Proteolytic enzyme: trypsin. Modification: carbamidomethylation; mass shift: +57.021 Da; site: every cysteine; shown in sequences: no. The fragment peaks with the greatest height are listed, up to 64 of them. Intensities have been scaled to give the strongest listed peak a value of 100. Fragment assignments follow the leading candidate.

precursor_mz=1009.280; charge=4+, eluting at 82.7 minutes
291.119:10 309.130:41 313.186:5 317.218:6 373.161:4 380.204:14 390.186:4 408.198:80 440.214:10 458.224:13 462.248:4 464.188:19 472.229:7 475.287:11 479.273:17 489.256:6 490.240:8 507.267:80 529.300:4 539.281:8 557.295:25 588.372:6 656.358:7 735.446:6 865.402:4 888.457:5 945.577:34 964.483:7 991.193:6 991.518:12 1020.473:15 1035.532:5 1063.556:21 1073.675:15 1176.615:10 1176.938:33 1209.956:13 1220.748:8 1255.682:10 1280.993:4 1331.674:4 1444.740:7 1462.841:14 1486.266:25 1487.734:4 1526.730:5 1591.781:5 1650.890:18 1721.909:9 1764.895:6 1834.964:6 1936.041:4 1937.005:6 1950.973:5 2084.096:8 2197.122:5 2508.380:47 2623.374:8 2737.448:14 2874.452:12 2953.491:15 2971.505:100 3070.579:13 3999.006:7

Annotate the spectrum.
y_3 at 317.22; y_5 at 475.29; y_6 at 588.37; y_7 at 735.45; y_9 at 945.58; y_10 at 1073.68; y_11 at 1220.75; y_13 at 1462.84; y_15 at 1650.89; y_16 at 1721.91; y_18 at 1937.01; y_19 at 2084.10; y_23 at 2508.38; y_24 at 2623.37; y_25 at 2737.45; y_26 at 2874.45; y_27 at 2971.51; y_27++ at 1486.27; y_27+++ at 991.19; y_28 at 3070.58; y_33+++ at 1176.62; b_3 at 309.13; b_4 at 408.20; b_5 at 507.27; b_9 at 865.40; b_10 at 964.48; b_11 at 1063.56; b_15 at 1526.73; b_19 at 1950.97; y_27-H2O at 2953.49; b_3-H2O at 291.12; b_4-H2O at 390.19; b_5-H2O at 489.26; b_5-NH3 at 490.24; a_4 at 380.20; a_5 at 479.27; int(NVV) at 313.19; int(PSSSV) at 458.22; int(PHND) at 464.19; int(PSSSVV) at 557.30

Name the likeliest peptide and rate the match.
GHNVVPSSSVVPHNDPTLLFTNAGMNQFKPIFLGTIGK
Est. probability: 0.98

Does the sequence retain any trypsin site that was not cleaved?
No missed sites.